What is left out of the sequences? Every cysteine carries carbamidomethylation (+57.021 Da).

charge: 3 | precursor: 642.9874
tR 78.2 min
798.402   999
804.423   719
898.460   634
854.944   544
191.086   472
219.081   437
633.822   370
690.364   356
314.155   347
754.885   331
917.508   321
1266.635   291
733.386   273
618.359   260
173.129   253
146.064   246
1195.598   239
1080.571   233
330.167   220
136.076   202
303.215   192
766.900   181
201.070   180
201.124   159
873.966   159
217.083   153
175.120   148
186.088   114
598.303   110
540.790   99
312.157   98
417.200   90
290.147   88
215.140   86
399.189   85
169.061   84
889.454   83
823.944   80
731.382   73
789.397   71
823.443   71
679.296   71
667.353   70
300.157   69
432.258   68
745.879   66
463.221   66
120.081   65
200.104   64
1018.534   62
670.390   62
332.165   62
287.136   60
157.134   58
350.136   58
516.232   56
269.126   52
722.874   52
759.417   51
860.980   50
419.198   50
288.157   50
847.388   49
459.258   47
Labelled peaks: 175.12 [y1 +R] | 303.22 [y2 +K] | 432.26 [y3 +E] | 618.36 [y5 +SV] | 733.39 [y6 +D] | 804.42 [y7 +A] | 917.51 [y8 +I] | 459.26 [y8++] | 1080.57 [y9 +Y] | 540.79 [y9++] | 1195.60 [y10 +D] | 598.30 [y10++] | 1266.64 [y11 +A] | 633.82 [y11++] | 690.36 [y12++ +I] | 754.89 [y13++ +E] | 798.40 [y14++ +S] | 854.94 [y15++ +L] | 898.46 [y16++ +S] | 219.08 [b2 +MS] | 332.17 [b3 +L] | 419.20 [b4 +S] | 847.39 [b8] | 745.88 [y13-H2O++] | 789.40 [y14-H2O++] | 889.45 [y16-H2O++] | 201.07 [b2-H2O] | 314.16 [b3-H2O] | 191.09 [a2] | 173.13 [int(SL-CO)] | 201.12 [int(SL)] | 217.08 [int(SE)] | 288.16 [int(SLS)] | 300.16 [int(IAD)] | 312.16 [int(LSE-H2O)] | 330.17 [int(LSE)] | 350.14 [int(ADY)] | 417.20 [int(SLSE)] | 463.22 [int(IADY)] | 136.08 [Y immonium]
Hits: {"MSLSEIADYIADSVEKR": "99%"}
Formula: C82H135N21O30S; Mass error: -0.0 ppm; Intensity explained: 82%; Backbone bonds with an ion: 15 of 16; Precursor neutral mass: 1925.940 Da; Order not shown by the fragments: S13-V14

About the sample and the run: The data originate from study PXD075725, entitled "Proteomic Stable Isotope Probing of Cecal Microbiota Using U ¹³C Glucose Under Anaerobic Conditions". Experimental condition: organism: mouse cecal microbiota; treatment: 100% U-13C glucose labelling; medium: deoxygenated M9 medium with 0.3 g/L sodium thioglycolate; setting: anaerobic incubation. Enzymatic digestion was performed using trypsin. The instrument was Orbitrap Fusion Lumos, and the fragmentation method was HCD.